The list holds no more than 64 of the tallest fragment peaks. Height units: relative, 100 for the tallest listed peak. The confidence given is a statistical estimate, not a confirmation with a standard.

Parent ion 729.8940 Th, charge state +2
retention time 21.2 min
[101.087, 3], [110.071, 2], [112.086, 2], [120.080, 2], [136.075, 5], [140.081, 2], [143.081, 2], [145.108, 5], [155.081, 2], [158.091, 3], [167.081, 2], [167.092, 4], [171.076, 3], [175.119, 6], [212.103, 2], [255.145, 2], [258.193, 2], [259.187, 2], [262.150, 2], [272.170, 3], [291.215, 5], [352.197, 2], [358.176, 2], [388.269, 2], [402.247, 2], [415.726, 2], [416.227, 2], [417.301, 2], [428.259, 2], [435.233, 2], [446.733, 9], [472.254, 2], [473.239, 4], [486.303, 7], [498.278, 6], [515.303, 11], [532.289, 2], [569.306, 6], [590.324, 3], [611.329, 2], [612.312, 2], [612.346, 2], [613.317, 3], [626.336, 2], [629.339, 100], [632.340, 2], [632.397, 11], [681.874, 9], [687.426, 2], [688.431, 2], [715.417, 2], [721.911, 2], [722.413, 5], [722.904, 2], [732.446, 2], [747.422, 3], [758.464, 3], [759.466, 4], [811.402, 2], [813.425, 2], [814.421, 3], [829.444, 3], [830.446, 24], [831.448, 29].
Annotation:
629.339,y5
830.446,b6
515.303,b3
175.119,y1
498.278,b3-NH3
136.075,immonium Y
145.108,intact tag
158.091,y1-NH3
272.170,y2
358.176,internal PPY
813.425,b6-NH3
532.289,y4
612.312,y5-NH3
112.086,immonium R-NH3
415.726,b6++
255.145,y2-NH3
715.417,b5
435.233,y3
687.426,a5
Best hit: (itraq4)-RVDTVDPPYPR (almost certain, 99%)
Modified residues: an iTRAQ 4-plex tag on the N-terminus
Monoisotopic mass: 1457.7749 Da
Mass error: -1.0 ppm
Matched intensity: 52%
Bond coverage: 7 of 10
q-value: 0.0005
Protein: Vitronectin (VTN, P04004)
Measured neutral mass: 1457.773 Da

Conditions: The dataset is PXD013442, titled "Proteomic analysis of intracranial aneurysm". This sample is of Homo sapiens origin. Recorded for this sample: material: brain vessel tissue; groups in itraq mix: control and three intracranial aneurysm subgroups (pooled). Proteolytic enzyme: trypsin. Recorded with HCD fragmentation (instrument: LTQ Orbitrap).